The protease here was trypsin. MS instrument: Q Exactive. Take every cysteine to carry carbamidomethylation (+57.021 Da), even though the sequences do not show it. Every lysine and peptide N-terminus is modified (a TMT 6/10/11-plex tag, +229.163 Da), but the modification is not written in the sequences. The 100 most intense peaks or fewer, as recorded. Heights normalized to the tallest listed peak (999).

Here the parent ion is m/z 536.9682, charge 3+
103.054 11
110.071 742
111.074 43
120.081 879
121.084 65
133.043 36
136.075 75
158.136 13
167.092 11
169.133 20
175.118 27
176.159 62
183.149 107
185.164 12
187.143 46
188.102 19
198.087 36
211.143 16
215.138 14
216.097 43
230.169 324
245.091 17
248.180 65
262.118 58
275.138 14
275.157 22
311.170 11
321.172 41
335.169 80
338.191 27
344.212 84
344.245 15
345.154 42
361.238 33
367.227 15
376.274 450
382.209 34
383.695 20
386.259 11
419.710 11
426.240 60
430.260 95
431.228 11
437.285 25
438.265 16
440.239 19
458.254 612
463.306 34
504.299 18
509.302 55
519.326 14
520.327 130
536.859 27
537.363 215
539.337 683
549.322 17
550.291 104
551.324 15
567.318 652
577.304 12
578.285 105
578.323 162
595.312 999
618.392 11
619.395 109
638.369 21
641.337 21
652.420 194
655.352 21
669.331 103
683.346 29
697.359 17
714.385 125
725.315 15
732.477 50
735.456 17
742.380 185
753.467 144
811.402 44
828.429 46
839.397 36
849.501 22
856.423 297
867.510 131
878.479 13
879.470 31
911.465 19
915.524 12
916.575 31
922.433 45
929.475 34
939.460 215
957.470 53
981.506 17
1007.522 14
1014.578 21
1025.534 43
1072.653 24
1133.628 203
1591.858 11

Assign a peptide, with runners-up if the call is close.
NNHFNTLYK - firm

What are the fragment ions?
110.071 immonium H | 111.074 immonium H 13C | 120.081 immonium F | 121.084 immonium F 13C | 136.075 immonium Y | 187.143 int(TL-CO) | 188.102 int(NT-CO) | 198.087 int(NT-H2O) | 215.138 int(TL) | 216.097 int(NT) | 230.169 tag ion | 262.118 int(FN) | 344.212 b1 | 376.274 y1 | 419.710 b5-H2O 2+ | 430.260 a2 | 440.239 b2-H2O | 458.254 b2 | 539.337 y2 | 567.318 a3 | 577.304 b3-H2O | 578.285 b3-NH3 | 595.312 b3 | 652.420 y3 | 714.385 a4 | 735.456 y4-H2O | 742.380 b4 | 753.467 y4 | 828.429 a5 | 839.397 b5-NH3 | 849.501 y5-H2O | 856.423 b5 | 867.510 y5 | 929.475 a6 | 939.460 b6-H2O | 957.470 b6 | 1014.578 y6 | 1133.628 y7-H2O

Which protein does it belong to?
Ubiquitin carboxyl-terminal hydrolase (NEMVEDRAFT_v1g130466, A7SSZ3), residues 209 to 217.

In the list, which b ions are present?
b1, b2, b3, b4, b5 and b6.

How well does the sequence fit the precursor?
+0.1 ppm, based on a calculated m/z of 536.9681.

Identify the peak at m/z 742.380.
Ion b4 is the peak at m/z 742.380: the first 4 residues (NNHF), charge 1+.